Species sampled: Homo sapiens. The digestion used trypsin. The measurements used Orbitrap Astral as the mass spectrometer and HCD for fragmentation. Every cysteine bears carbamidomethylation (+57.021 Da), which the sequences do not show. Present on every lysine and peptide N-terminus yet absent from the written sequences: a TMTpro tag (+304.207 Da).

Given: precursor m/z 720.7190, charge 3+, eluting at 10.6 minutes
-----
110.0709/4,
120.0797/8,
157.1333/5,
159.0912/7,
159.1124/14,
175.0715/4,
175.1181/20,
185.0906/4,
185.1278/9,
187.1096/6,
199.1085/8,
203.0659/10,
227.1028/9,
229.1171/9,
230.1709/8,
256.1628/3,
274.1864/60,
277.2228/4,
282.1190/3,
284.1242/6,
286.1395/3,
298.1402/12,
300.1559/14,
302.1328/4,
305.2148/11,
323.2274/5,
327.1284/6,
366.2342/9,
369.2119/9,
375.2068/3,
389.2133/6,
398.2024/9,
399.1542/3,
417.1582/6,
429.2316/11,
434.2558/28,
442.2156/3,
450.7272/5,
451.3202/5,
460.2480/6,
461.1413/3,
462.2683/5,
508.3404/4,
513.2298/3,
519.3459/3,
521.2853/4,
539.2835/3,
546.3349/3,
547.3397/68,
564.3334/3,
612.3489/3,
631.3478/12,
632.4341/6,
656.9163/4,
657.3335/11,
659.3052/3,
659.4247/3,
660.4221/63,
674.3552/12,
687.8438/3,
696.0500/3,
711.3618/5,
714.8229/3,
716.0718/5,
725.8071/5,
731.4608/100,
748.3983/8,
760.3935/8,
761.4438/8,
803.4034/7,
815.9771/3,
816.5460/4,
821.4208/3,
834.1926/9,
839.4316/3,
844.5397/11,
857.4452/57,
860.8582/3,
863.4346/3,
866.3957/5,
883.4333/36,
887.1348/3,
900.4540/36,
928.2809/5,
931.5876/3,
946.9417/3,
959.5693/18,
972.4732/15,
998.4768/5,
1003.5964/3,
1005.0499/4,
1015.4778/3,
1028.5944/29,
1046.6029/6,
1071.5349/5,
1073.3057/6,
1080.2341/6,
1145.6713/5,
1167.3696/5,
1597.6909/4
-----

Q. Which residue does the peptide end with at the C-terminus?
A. That is arginine (R).

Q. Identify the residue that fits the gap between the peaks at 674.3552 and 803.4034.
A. It works out to 129.0482, which fits glutamate (E) (residue mass 129.0426).

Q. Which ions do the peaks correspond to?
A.
| m/z | ion |
|---|---|
| 175.1181 | y1 |
| 274.1864 | y2 |
| 389.2133 | y3 |
| 460.2480 | y4 |
| 674.3552 | y6 |
| 803.4034 | y7 |
| 900.4540 | y8 |
| 450.7272 | y8 2+ |
| 1015.4778 | y9 |
| 434.2558 | b1 |
| 547.3397 | b2 |
| 660.4221 | b3 |
| 731.4608 | b4 |
| 844.5397 | b5 |
| 959.5693 | b6 |
| 1046.6029 | b7 |
| 1145.6713 | b8 |
| 657.3335 | y6-NH3 |
| 442.2156 | y8-NH3 2+ |
| 1028.5944 | b7-H2O |
| 519.3459 | a2 |
| 632.4341 | a3 |
| 816.5460 | a5 |
| 157.1333 | internal LA-CO |
| 175.0715 | internal DS-CO |
| 185.1278 | internal LA |
| 199.1085 | internal PE-CO |
| 203.0659 | internal DS |
| 227.1028 | internal PE |
| 229.1171 | internal LD |
| 284.1242 | internal PEG |
| 286.1395 | internal ADV |
| 300.1559 | internal ALD |
| 302.1328 | internal DSV |
| 417.1582 | internal DSVD |
| 305.2148 | whole tag |

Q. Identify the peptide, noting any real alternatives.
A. ELLALDSVDPEGR[+0.9840]ADVR
Confidence: good